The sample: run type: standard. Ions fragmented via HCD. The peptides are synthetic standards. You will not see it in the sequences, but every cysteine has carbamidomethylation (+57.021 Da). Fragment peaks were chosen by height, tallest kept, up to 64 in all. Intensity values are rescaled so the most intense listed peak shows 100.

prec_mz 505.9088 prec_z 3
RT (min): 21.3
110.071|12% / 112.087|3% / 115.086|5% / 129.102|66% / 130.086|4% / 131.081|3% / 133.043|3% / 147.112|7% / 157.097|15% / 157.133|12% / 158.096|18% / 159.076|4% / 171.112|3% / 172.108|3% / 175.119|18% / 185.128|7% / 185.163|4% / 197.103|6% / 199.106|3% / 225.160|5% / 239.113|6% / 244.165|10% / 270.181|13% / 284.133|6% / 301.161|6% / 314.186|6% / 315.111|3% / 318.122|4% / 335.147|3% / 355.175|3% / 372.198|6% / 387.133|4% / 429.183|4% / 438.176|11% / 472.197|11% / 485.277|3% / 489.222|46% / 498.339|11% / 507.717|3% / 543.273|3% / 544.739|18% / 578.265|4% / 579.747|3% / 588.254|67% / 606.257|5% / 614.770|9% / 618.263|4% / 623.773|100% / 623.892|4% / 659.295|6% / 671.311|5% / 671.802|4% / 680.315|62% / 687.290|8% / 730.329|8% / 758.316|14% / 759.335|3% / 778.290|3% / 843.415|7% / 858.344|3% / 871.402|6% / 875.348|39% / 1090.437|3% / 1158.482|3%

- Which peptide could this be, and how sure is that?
  * GVLASGRPCEPGCR 99%

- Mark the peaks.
  immonium R-NH3 at 112.087 | a2 at 129.102 | int AS-CO at 131.081 | immonium C(cam) at 133.043 | b2 at 157.097 | int LA-CO at 157.133 | int AS at 159.076 | y1 at 175.119 | int LA at 185.128 | b3 at 270.181 | int SGR at 301.161 | int PGC at 315.111 | y2-NH3 at 318.122 | y2 at 335.147 | int ASGR at 372.198 | int PCE at 387.133 | y7(2+) at 438.176 | y4-NH3 at 472.197 | y4 at 489.222 | y8-NH3(2+) at 507.717 | y9(2+) at 544.739 | y10-NH3(2+) at 579.747 | y10(2+) at 588.254 | y11-H2O(2+) at 614.770 | y5 at 618.263 | y11(2+) at 623.773 | b13(2+) at 671.311 | y12-NH3(2+) at 671.802 | y12(2+) at 680.315 | y6 at 778.290 | y7 at 875.348 | y10-NH3 at 1158.482

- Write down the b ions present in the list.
  b2, b3 and b13.

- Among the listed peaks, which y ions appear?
  y1, y2, y4, y5, y6, y7, y9, y10, y11 and y12.